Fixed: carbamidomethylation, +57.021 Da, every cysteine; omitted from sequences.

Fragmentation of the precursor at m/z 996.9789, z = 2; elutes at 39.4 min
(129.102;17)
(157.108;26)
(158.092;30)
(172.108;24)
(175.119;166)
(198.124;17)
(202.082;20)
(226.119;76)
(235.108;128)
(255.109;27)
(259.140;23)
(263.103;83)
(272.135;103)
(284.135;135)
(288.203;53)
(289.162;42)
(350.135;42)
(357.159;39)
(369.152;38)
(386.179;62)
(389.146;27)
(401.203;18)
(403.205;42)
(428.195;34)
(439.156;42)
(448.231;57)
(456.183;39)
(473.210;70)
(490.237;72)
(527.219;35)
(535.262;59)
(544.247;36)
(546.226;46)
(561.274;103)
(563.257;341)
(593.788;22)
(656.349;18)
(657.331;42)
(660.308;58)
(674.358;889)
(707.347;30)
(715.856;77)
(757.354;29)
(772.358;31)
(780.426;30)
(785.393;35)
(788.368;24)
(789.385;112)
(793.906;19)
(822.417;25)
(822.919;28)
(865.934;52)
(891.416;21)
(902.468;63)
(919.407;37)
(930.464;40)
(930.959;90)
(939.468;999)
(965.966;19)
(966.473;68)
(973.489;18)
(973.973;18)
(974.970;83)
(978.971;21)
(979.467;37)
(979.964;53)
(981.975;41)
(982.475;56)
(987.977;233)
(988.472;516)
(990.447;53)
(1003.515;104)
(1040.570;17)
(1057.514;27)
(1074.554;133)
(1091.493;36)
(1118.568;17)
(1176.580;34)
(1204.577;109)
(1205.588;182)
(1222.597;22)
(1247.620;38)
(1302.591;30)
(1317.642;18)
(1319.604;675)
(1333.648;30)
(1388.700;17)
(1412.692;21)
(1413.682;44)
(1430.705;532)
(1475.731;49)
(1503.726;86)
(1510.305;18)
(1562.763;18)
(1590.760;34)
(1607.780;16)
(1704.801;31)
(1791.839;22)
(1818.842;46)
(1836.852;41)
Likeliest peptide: DFSGRPQMATLDIASNNR
Reliability: almost certain
Runners-up: nothing close
Formula: C82H133N27O29S
Precursor mass error: -2.5 ppm
Share of listed intensity explained: 86%
Cleavages seen: 17 of 17
From protein: Steroid 17-alpha-hydroxylase/17,20 lyase (CYP17A1, P05093)
Residues: 92-109
Taxon: Homo sapiens
Measured neutral mass: 1991.943 Da
Residues the ladder does not order: none
Fragment annotation:
mz,ion
157.108,y1-H2O
158.092,y1-NH3
175.119,y1
198.124,int. PQ-CO
202.082,int. SN
226.119,int. PQ
235.108,a2
263.103,b2
272.135,y2-NH3
289.162,y2
350.135,b3
357.159,int. PQM
386.179,y3-NH3
389.146,b4-H2O
401.203,int. ATLD
403.205,y3
428.195,int. PQMA
448.231,int. FSGR
473.210,y4-NH3
490.237,y4
535.262,a5
544.247,y5-NH3
546.226,b5-NH3
561.274,y5
563.257,b5
593.788,b11-H2O^2
656.349,y6-H2O
657.331,y6-NH3
660.308,b6
674.358,y6
707.347,y13-NH3^2
715.856,y13^2
772.358,y7-NH3
785.393,y14-NH3^2
788.368,b7
789.385,y7
793.906,y14^2
822.417,y15^2
822.919,y15^2 isotope
865.934,y16^2
891.416,a8
902.468,y8
919.407,b8
930.464,y17-H2O^2
930.959,y17-NH3^2
939.468,y17^2
987.977,prec-H2O^2
988.472,prec-NH3^2
990.447,b9
1003.515,y9
1074.554,y10
1091.493,b10
1176.580,a11
1204.577,b11
1205.588,y11
1319.604,b12
1333.648,y12
1412.692,y13-H2O
1413.682,y13-NH3
1430.705,y13
1475.731,a14
1503.726,b14
1562.763,a15
1590.760,b15
1704.801,b16
1818.842,b17

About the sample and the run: The material is from Homo sapiens. Conditions of this sample: clinical group: histologically normal; time: fetal; material: testis; extract: basic reversed-phase peptide fractionation; method: basic reversed-phase fractionation, LTQ Orbitrap Elite; fraction: 05. The protease here was trypsin. Fragmented using HCD.